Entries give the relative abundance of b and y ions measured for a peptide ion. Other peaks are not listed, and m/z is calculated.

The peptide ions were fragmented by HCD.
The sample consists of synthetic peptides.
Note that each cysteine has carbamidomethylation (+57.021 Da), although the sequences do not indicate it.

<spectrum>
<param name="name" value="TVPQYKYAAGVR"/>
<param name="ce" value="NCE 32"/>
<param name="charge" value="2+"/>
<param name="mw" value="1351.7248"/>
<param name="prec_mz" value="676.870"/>
<masses>175.12 201.12 473.28 528.29 576.81 626.35 636.35 764.44 927.50 1055.56 1152.62</masses>
<heights>2 5 4 3 100 2 10 9 19 4 21</heights>
<ion>"y1" "b2" "y5" "y9^2" "y10^2" "y11^2" "y6" "y7" "y8" "y9" "y10"</ion>
</spectrum>

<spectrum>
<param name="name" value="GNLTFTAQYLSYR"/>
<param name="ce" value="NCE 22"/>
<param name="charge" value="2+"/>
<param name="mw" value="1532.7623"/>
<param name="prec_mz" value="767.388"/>
<masses>172.07 175.12 285.16 338.18 386.20 425.21 533.27 538.30 574.79 625.31 634.32 681.86 701.36 705.36 829.42 833.42 900.46 996.48 1001.51 1109.56 1148.57 1196.59 1249.62 1362.71</masses>
<heights>29 6 30 13 38 47 11 19 6 12 10 16 33 8 40 6 57 6 100 10 91 3 60 3</heights>
<ion>"b2" "y1" "b3" "y2" "b4" "y3" "b5" "y4" "y9^2" "y10^2" "b6" "y11^2" "y5" "b7" "y6" "b8" "y7" "b9" "y8" "b10" "y9" "b11" "y10" "y11"</ion>
</spectrum>

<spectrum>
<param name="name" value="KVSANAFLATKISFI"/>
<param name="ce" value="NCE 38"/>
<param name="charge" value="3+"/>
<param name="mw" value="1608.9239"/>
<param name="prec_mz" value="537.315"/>
<masses>132.10 228.17 250.65 279.17 286.16 315.20 386.24 479.29 500.28 502.28 571.32 607.38 612.85 648.37 708.43 718.39 779.47 831.47 892.55 902.51 1003.56</masses>
<heights>40 5 3 18 6 3 9 3 25 6 100 13 6 13 18 48 22 11 5 6 7</heights>
<ion>"y1" "b2" "b5^2" "y2" "b6^2" "b3" "b4" "y4" "b5" "b10^2" "b6" "y5" "y11^2" "y12^2" "y6" "b7" "y7" "b8" "y8" "b9" "b10"</ion>
</spectrum>

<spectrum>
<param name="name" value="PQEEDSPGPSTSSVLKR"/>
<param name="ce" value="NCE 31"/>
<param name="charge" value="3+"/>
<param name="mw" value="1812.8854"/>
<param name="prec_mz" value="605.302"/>
<masses>175.12 226.12 301.70 303.21 345.22 355.16 395.74 416.30 439.26 484.20 487.79 515.37 516.30 564.82 599.23 602.40 608.34 665.85 686.26 689.43 730.37 790.48 794.89 820.39 840.34 858.92 877.51 974.56 1031.58 1128.64</masses>
<heights>35 53 5 11 10 23 15 18 3 16 88 16 17 100 20 41 31 8 47 62 12 56 36 9 47 13 50 37 45 18</heights>
<ion>"y1" "b2" "y5^2" "y2" "y6^2" "b3" "y7^2" "y3" "y8^2" "b4" "y9^2" "y4" "y10^2" "y11^2" "b5" "y5" "y12^2" "y13^2" "b6" "y6" "y14^2" "y7" "y15^2" "b16^2" "b8" "y16^2" "y8" "y9" "y10" "y11"</ion>
</spectrum>

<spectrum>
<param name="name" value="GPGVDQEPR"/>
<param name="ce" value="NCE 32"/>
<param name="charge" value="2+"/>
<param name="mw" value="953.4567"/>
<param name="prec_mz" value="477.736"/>
<masses>155.08 175.12 212.10 272.17 311.17 401.21 426.20 449.22 529.27 644.30 683.30 743.37 800.39</masses>
<heights>37 5 37 61 11 9 4 46 45 100 2 20 87</heights>
<ion>"b2" "y1" "b3" "y2" "b4" "y3" "b5" "y8^2" "y4" "y5" "b7" "y6" "y7"</ion>
</spectrum>

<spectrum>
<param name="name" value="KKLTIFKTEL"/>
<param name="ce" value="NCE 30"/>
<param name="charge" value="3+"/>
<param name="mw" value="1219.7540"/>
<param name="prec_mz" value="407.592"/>
<masses>129.10 132.10 236.17 257.20 292.71 319.18 362.19 370.28 471.33 480.82 490.29 545.34 546.84 584.41 637.36 731.48 750.44</masses>
<heights>100 47 4 12 3 9 19 12 27 4 54 9 3 9 87 7 6</heights>
<ion>"b2^2" "y1" "b4^2" "b2" "b5^2" "y5^2" "y3" "b3" "b4" "b8^2" "y4" "b9^2" "y9^2" "b5" "y5" "b6" "y6"</ion>
</spectrum>